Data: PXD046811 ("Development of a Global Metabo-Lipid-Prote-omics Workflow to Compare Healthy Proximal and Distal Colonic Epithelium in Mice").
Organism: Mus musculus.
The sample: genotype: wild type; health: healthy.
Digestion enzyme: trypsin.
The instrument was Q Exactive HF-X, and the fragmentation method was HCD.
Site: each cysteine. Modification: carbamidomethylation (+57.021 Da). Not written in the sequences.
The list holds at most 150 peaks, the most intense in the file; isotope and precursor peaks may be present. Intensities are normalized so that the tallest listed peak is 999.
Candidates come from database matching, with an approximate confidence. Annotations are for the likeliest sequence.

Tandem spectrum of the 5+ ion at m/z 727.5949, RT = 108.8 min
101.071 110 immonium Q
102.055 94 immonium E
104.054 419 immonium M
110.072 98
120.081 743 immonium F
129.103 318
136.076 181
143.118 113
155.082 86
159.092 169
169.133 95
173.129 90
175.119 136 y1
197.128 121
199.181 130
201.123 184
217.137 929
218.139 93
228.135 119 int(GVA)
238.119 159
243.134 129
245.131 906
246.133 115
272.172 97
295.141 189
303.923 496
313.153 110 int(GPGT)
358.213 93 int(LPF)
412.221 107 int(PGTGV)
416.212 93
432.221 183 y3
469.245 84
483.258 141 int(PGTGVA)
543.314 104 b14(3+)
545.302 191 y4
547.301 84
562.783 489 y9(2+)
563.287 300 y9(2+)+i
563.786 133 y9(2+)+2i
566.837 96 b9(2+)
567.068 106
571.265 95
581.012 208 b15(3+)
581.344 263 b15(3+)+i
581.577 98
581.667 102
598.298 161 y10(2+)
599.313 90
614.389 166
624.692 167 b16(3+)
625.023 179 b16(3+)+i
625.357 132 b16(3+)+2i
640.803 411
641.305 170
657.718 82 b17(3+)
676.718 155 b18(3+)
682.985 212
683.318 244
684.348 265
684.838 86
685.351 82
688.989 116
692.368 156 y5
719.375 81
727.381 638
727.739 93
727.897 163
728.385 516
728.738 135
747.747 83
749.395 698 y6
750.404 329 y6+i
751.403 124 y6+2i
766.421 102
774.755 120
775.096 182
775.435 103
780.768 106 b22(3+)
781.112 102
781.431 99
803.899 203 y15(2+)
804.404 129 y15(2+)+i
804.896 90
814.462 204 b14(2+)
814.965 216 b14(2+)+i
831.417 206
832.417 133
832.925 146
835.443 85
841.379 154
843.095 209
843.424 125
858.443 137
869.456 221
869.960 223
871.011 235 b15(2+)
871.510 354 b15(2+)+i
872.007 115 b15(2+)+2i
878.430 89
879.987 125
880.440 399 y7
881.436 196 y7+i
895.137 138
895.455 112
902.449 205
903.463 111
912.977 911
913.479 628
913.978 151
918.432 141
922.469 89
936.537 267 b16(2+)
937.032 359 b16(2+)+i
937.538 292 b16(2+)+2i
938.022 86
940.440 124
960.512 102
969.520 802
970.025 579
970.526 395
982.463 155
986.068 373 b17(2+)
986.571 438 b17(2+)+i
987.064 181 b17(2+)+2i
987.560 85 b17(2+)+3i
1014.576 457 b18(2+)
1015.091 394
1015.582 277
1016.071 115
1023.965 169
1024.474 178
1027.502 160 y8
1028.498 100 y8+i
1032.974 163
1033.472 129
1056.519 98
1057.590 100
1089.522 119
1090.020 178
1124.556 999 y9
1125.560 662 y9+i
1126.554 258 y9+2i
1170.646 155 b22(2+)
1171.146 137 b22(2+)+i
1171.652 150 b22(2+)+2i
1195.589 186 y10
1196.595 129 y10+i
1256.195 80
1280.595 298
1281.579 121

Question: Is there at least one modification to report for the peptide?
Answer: No, nothing to report.

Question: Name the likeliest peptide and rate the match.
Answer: KSQFRLPFKPTTPVIMVGPGTGVAPFMGFIQER - very strong, 99%

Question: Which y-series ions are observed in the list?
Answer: y1, y3, y4, y5, y6, y7, y8, y9, y10 and y15.

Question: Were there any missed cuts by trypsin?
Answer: The enzyme failed to cut after K1 and R5, giving a count of 2.

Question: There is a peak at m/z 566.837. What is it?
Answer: What appears at m/z 566.837 is b9(2+), namely the first 9 residues (KSQFRLPFK), charge 2+.